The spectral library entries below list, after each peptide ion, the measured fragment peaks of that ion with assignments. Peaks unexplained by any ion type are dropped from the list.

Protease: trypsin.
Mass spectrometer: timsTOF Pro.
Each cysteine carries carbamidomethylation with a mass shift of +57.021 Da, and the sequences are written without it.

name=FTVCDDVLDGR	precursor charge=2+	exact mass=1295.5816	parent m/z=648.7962
ProductMz	I(rel)	annotation
330.183	15	b3-H2O
460.245	13	y4
475.200	13	y8^2
559.317	35	y5
657.330	12	y6-NH3
674.343	43	y6
789.366	33	y7
949.399	100	y8
1048.458	15	y9
$$$$
Probability correct: 99%

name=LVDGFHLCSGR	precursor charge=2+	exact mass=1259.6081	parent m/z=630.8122
ProductMz	I(rel)	annotation
319.170	2	y3
320.120	3	int. DGF
328.184	3	b3
385.203	2	b4
462.173	3	y4-NH3
479.200	34	y4
592.285	61	y5
621.805	5	precursor-H2O^2
641.335	9	a6
669.332	10	b6
712.320	6	y6-NH3
729.342	75	y6
754.424	4	a7
782.416	5	b7
876.409	14	y7
915.424	3	y8-H2O
933.432	47	y8
1030.442	5	y9-H2O
1031.434	8	y9-NH3
1048.458	100	y9
1147.528	36	y10
1260.611	56	precursor
$$$$
Probability correct: 99%